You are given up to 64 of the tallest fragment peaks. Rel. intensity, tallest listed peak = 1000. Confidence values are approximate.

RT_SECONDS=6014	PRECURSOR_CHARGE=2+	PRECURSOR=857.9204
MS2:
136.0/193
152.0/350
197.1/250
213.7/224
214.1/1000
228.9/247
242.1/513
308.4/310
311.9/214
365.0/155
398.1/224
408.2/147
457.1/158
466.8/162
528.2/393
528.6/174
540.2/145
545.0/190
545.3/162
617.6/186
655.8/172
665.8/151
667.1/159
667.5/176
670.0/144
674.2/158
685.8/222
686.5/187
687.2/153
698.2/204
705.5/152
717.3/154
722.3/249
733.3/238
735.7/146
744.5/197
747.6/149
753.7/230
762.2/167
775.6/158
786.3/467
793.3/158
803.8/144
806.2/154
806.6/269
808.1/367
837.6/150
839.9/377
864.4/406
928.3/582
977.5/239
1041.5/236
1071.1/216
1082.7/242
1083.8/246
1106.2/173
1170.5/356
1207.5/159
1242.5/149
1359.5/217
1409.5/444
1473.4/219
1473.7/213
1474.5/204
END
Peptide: QLSDTELAAVM(ox)TYTR
Match probability: 99%
Calculated mass: 1713.8244 Da; Bonds covered: 7 of 14; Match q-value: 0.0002; Protein: Cytochrome c oxidase subunit 2 (ctaC, Q0KES8); Organism: Cupriavidus necator; Precursor neutral mass: 1713.826 Da; Order not shown by the fragments: Q1-L2, S3-T5, T12-R15
Ions assigned: 136.0 [imm Y], 214.1 [a2], 242.1 [b2], 528.2 [b5-NH3], 540.2 [y4], 545.3 [b5], 674.2 [b6], 687.2 [y5], 786.3 [y6], 928.3 [y8], 1041.5 [y9], 1170.5 [y10], 1473.7 [y13]

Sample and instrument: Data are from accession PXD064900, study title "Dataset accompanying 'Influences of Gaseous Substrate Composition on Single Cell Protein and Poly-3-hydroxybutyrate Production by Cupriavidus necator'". Organism of origin: Cupriavidus necator H16. Sample details: strain: H16 (ATCC 17699); material: cell pellet; medium: defined minimal medium DSM 55 modified. The enzyme used for digestion was trypsin. Instrument of acquisition: Orbitrap Fusion Lumos. Fragment masses are of low resolution, good to about 0.5 m/z.